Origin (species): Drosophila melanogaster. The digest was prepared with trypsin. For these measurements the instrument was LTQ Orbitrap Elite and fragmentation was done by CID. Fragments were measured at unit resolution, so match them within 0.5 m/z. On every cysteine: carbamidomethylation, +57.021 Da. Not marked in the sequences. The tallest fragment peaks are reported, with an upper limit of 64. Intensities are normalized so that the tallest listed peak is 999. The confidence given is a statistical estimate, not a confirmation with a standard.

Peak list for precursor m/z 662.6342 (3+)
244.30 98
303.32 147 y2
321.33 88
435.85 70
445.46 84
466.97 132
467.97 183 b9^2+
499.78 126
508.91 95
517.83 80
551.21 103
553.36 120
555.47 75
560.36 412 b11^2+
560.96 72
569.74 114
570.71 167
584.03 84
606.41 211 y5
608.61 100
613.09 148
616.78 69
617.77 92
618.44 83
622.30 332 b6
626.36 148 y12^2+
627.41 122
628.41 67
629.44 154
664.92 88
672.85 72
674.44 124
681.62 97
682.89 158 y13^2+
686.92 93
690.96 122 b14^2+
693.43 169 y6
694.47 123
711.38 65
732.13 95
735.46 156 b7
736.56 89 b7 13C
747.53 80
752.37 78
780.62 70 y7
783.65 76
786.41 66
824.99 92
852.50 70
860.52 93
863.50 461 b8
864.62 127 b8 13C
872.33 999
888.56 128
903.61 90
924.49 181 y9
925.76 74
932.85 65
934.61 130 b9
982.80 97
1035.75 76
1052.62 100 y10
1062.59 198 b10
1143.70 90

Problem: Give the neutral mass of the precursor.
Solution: 1984.881 Da, which is the difference m/z − 1.00728 multiplied by 3.

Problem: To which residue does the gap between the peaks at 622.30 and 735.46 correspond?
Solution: Delta = 113.16; match: leucine or isoleucine (L/I) (residue mass 113.08).

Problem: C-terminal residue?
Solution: R (arginine).

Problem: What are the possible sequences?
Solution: (-17.03)-QHSSAQLQAQGSSSSTDQR
Assignment confidence: 99%
Also possible: nothing close